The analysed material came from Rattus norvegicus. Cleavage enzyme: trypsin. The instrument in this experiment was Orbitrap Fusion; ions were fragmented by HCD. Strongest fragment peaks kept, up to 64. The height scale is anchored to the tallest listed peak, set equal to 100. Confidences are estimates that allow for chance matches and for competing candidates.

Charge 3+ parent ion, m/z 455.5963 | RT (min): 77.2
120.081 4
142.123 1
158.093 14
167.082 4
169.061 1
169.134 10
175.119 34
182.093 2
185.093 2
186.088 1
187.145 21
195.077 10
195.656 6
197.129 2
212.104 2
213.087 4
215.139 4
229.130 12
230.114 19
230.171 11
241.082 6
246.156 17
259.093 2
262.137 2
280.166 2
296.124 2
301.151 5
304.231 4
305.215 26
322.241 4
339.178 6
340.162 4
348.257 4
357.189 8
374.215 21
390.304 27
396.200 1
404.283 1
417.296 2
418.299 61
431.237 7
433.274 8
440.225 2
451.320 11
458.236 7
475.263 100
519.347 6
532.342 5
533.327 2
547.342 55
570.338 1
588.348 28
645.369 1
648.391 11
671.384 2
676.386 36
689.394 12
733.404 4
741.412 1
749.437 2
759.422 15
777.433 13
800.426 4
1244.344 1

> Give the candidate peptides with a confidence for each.
(+304.21)-IEETITQAR - 0.99

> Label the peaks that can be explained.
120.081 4 unassigned
142.123 1 unassigned
158.093 14 y1-NH3
167.082 4 unassigned
169.061 1 unassigned
169.134 10 unassigned
175.119 34 y1
182.093 2 unassigned
185.093 2 unassigned
186.088 1 unassigned
187.145 21 internal TI-CO
195.077 10 unassigned
195.656 6 unassigned
197.129 2 internal TI-H2O
212.104 2 internal TQ-H2O
213.087 4 unassigned
215.139 4 internal TI
229.130 12 y2-NH3
230.114 19 internal TQ
230.171 11 unassigned
241.082 6 internal EE-H2O
246.156 17 y2
259.093 2 internal EE
262.137 2 unassigned
280.166 2 unassigned
296.124 2 unassigned
301.151 5 internal TQA
304.231 4 unassigned
305.215 26 intact tag
322.241 4 unassigned
339.178 6 unassigned
340.162 4 unassigned
348.257 4 unassigned
357.189 8 y3-NH3
374.215 21 y3
390.304 27 a1
396.200 1 unassigned
404.283 1 unassigned
417.296 2 unassigned
418.299 61 b1
431.237 7 unassigned
433.274 8 unassigned
440.225 2 unassigned
451.320 11 unassigned
458.236 7 y4-NH3
475.263 100 y4
519.347 6 a2
532.342 5 unassigned
533.327 2 unassigned
547.342 55 b2
570.338 1 y5-H2O
588.348 28 y5
645.369 1 unassigned
648.391 11 a3
671.384 2 y6-H2O
676.386 36 b3
689.394 12 y6
733.404 4 unassigned
741.412 1 unassigned
749.437 2 a4
759.422 15 b4-H2O
777.433 13 b4
800.426 4 y7-H2O
1244.344 1 unassigned

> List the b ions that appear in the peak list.
b1, b2, b3 and b4.

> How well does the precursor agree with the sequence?
The error is +2.8 ppm relative to the theoretical m/z of 455.5950.